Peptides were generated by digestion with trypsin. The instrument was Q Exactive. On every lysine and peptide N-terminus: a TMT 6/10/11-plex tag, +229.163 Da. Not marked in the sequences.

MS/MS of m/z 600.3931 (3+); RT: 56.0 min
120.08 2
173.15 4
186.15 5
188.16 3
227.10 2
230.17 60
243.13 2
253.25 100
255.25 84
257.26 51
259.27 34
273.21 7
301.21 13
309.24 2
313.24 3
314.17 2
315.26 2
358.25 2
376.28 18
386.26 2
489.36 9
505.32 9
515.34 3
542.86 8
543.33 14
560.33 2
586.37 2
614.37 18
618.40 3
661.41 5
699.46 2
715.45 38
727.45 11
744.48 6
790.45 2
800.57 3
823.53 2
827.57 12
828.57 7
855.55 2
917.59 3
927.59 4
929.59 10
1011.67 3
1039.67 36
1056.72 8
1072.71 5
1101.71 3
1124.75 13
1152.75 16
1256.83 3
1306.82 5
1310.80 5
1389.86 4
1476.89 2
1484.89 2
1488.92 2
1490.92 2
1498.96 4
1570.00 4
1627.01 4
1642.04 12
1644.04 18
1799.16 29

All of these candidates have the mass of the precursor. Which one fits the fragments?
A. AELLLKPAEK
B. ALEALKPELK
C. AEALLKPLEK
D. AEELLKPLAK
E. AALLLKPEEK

ALEALKPELK, listed as B.

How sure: 99%
Annotated peaks: 230.17 intact tag, 715.45 y4, 1799.16 p, 376.28 y1, 614.37 b4, 543.33 b3, 301.21 b1, 727.45 b5, 489.36 y2, 542.86 b6(2+), 273.21 a1, 1310.80 b8, 1072.71 y5, 1498.96 y9, 618.40 y3, 1256.83 y7, 515.34 a3, 699.46 a5, 314.17 int. LEA, 586.37 a4